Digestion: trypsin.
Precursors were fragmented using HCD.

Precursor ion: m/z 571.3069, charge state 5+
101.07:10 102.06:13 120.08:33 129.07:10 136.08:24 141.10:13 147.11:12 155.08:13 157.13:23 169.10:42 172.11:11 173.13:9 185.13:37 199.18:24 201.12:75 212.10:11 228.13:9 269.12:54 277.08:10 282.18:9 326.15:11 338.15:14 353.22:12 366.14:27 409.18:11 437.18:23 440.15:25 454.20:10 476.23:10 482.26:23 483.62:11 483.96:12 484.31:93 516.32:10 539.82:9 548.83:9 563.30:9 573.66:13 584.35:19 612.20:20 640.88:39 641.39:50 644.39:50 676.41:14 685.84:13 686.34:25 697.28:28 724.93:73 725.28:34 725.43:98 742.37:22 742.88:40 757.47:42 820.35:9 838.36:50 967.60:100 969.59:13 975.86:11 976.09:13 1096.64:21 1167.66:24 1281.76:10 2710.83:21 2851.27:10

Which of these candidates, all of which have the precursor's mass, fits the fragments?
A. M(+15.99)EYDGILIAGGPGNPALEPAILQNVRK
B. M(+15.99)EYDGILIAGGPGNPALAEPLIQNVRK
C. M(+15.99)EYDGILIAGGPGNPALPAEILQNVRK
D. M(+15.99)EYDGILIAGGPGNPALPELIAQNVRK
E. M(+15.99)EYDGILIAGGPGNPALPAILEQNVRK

B

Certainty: 99%
Annotation: 101.07 immonium Q | 102.06 immonium E | 129.07 int(AG) | 136.08 immonium Y | 141.10 int(PA-CO) | 147.11 y1 | 155.08 int(GP) | 157.13 int(IA-CO) | 169.10 int(PA) | 185.13 int(IA) | 212.10 int(NP) | 269.12 int(PGN) | 277.08 b2 | 282.18 int(PAL) | 326.15 int(GPGN) | 353.22 int(PALA) | 440.15 b3 | 482.26 int(PALAE) | 483.62 y13^3+ | 483.96 y13^3+ M+1 | 484.31 y8^2+ | 516.32 y4 | 539.82 y9-H2O^2+ | 548.83 y9^2+ | 584.35 y10^2+ | 612.20 b5 | 640.88 y11^2+ | 641.39 y11^2+ M+1 | 644.39 y5 | 676.41 y12^2+ | 697.28 a6 | 724.93 y13^2+ | 725.28 b6 | 725.43 y13^2+ M+1 | 757.47 y6 | 820.35 b7-H2O | 838.36 b7 | 967.60 y8 | 1096.64 y9